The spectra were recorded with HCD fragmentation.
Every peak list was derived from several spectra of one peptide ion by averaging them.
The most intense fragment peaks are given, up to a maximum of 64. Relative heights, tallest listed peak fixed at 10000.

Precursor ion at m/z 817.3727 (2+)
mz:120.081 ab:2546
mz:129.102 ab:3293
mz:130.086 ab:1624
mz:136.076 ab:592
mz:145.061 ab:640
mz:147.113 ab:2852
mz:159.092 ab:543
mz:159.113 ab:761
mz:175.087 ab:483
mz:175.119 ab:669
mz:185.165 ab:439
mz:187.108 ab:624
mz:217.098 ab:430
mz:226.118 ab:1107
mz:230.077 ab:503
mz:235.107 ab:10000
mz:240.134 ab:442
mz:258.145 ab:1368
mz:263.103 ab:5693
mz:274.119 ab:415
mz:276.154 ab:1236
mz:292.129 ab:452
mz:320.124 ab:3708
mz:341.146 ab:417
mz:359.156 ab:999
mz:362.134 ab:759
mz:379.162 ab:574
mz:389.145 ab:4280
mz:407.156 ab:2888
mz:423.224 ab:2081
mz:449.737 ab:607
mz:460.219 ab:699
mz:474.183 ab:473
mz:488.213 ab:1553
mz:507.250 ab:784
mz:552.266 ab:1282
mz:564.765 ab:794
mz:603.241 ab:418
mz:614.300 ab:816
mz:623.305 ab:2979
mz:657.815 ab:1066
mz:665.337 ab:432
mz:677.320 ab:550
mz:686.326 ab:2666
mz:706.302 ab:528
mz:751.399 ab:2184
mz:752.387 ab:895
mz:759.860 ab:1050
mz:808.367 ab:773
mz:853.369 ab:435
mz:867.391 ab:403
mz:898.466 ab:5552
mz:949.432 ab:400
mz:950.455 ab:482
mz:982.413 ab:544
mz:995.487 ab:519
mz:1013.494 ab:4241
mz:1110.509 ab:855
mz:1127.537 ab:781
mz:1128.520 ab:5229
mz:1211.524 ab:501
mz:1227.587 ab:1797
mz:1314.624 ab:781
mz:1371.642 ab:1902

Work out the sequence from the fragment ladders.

The neutral mass of the precursor (m/z 817.3727, 2+) is 1632.731 Da.

Take water plus a proton (19.018) as the start and read the y series from the C-terminus:
y1 147.113: +128.095 = K
y2 276.154: +129.041 = E
y3 423.224: +147.070 = F
y4 552.266: +129.042 = E
y5 623.305: +71.039 = A
y6 751.399: +128.094 = K
y7 898.466: +147.067 = F
y8 1013.494: +115.028 = tentatively D
y9 1128.520: +115.026 = D
y10 1227.587: +99.067 = V
y11 1314.624: +87.037 = S
y12 1371.642: +57.018 = G
Step from the last y ion to MH+: 262.10 = a gap, perhaps D + F, or M + M

b ladder, read from the N-terminal end, beginning with a proton (1.007):
b2 263.103: +262.096 = a gap, perhaps D + F, or M + M
b3 320.124: +57.021 = G
b4 407.156: +87.032 = S
b(n) 1211.524: +804.368 = a stretch that the mass alone does not identify
Step from the last b ion to MH+ less water: 404.20 = a stretch that the mass alone does not identify

Combined: [262.096]GSVD[115.028]FKAEFEK. These steps give only the mass of each gap.

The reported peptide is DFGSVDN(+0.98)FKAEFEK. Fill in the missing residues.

262.096 Da is DF, whose residues add up to 262.095.
115.028 Da is N(+0.98), whose residues add up to 115.027.
Its calculated mass is 1632.731 Da, and the precursor gives 1632.731.

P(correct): 99%
Peak annotations: y1 +K = 147.113 | y2 +E = 276.154 | y3 +F = 423.224 | y4 +E = 552.266 | y5 +A = 623.305 | y6 +K = 751.399 | y7 +F = 898.466 | y7++ = 449.737 | y8 +N(+0.98) = 1013.494 | y8++ = 507.250 | y9 +D = 1128.520 | y9++ = 564.765 | y10 +V = 1227.587 | y10++ = 614.300 | y11 +S = 1314.624 | y11++ = 657.815 | y12 +G = 1371.642 | y12++ = 686.326 | y13++ +F = 759.860 | b2 +DF = 263.103 | b3 +G = 320.124 | b4 +S = 407.156 | b11 = 1211.524 | y1-H2O = 129.102 | y1-NH3 = 130.086 | y2-H2O = 258.145 | y8-H2O = 995.487 | y9-H2O = 1110.509 | y12-H2O++ = 677.320 | b4-H2O = 389.145 | b5-H2O = 488.213 | b6-H2O = 603.241 | a2 = 235.107 | a3 = 292.129 | a4 = 379.162 | prec-H2O++ = 808.367 | internal-GS = 145.061 | internal-SV-CO = 159.113 | internal-SV = 187.108 | internal-GSVD = 359.156 | immonium F = 120.081